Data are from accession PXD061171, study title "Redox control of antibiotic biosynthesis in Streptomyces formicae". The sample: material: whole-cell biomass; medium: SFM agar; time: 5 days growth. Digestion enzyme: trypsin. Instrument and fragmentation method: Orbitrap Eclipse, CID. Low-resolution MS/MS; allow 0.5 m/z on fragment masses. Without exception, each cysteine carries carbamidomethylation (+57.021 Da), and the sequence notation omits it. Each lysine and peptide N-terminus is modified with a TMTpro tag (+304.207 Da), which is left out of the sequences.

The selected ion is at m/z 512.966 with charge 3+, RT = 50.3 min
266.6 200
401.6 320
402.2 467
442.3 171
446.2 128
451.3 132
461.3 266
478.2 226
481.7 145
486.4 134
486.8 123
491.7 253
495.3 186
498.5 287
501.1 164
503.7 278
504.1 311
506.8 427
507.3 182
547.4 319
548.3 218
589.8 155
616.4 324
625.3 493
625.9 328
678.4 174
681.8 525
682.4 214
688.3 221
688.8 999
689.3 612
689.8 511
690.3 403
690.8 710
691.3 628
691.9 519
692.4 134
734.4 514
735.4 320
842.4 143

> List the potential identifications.
ARYPEGTVALR (prob. 0.99)

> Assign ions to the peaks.
b5(2+) 461.3, y9(2+) 503.7, prec-H2O(3+) 507.3, b8(2+) 589.8, y6 616.4, b9(2+) 625.3, b3-NH3 678.4, b10(2+) 681.8, y8 842.4

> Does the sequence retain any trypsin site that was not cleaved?
Uncut after R2; total 1.